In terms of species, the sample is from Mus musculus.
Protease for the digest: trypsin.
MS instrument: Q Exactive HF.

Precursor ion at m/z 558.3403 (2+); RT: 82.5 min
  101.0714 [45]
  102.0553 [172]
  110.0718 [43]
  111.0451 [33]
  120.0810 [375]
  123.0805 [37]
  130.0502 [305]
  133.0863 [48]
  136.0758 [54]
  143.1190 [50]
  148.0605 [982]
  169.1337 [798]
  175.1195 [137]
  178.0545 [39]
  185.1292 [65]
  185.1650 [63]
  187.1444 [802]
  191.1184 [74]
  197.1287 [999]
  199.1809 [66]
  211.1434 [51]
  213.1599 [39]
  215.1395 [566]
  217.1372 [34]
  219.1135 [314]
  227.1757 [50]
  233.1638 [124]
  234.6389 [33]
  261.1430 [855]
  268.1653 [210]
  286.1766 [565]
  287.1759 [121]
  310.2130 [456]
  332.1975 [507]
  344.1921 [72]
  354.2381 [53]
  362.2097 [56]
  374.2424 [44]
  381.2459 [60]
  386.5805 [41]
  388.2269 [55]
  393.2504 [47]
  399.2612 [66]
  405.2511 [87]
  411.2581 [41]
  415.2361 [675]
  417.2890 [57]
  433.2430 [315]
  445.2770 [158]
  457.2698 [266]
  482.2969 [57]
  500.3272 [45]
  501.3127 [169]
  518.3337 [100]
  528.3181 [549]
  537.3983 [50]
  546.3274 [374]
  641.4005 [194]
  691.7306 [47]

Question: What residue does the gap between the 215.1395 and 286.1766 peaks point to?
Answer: A gap of 71.0371 fits alanine (A), residue mass 71.0371.

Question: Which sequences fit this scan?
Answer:
  TLAFLIPVIE 99%

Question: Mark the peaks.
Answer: 102.0553 = E immonium | 120.0810 = F immonium | 130.0502 = y1-H2O | 148.0605 = y1 | 185.1292 = internal LA | 185.1650 = internal VI-CO | 187.1444 = a2 | 191.1184 = internal AF-CO | 197.1287 = b2-H2O | 199.1809 = internal LI-CO | 211.1434 = internal IP | 213.1599 = internal VI | 215.1395 = b2 | 219.1135 = internal AF | 227.1757 = internal LI | 261.1430 = y2 | 268.1653 = b3-H2O | 286.1766 = b3 | 310.2130 = internal IPV | 332.1975 = internal LAF | 374.2424 = internal FLI | 405.2511 = a4 | 415.2361 = b4-H2O | 433.2430 = b4 | 457.2698 = y4 | 518.3337 = a5 | 528.3181 = b5-H2O | 546.3274 = b5 | 641.4005 = b6-H2O

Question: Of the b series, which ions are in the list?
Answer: b2, b3, b4 and b5.

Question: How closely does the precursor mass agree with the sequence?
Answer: The error is +2.0 ppm relative to the theoretical m/z of 558.3392.